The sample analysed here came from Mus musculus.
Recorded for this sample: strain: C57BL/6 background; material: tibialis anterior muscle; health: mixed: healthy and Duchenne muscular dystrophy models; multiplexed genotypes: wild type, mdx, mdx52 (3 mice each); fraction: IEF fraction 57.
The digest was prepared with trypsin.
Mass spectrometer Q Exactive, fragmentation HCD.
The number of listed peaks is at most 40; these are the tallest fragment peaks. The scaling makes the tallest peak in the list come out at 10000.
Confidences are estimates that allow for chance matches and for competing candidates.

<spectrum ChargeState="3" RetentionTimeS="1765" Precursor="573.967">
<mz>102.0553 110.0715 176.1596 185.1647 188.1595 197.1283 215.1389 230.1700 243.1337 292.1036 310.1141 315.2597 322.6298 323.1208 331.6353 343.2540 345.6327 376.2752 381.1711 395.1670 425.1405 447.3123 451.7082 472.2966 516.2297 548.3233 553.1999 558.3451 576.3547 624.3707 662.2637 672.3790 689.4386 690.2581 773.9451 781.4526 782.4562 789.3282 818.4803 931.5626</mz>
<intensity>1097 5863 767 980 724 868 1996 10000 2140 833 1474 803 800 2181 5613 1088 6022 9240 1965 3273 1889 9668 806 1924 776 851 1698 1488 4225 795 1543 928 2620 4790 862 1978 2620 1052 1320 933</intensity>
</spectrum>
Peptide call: DGHDQHVLELEAK[+229.1629] 99%
Modified residues: a TMT 6/10/11-plex tag on K13 | Cleavages seen: 10 of 12 | Protein: CAP-Gly domain-containing linker protein 1 (Clip1, Q922J3) | Protein positions: 396-408 | Species: Mus musculus | Precursor neutral mass: 1718.879 Da | Order not fixed by the main ion series: D1-H3
Fragment matches: y1 +K[+229.1629] (376.2752), y2 +A (447.3123), y3 +E (576.3547), y4 +L (689.4386), y5 +E (818.4803), y6 +L (931.5626), b3 +DGH (310.1141), b4 +D (425.1405), b5 +Q (553.1999), b6 +H (690.2581), b6++ (345.6327), b7 +V (789.3282), b7++ (395.1670), b8++ +L (451.7082), b9++ +E (516.2297), y3-H2O (558.3451), b3-H2O (292.1036), a6 (662.2637), int. LE-CO (215.1389), int. LE (243.1337), E immonium (102.0553), H immonium (110.0715), tag ion (230.1700)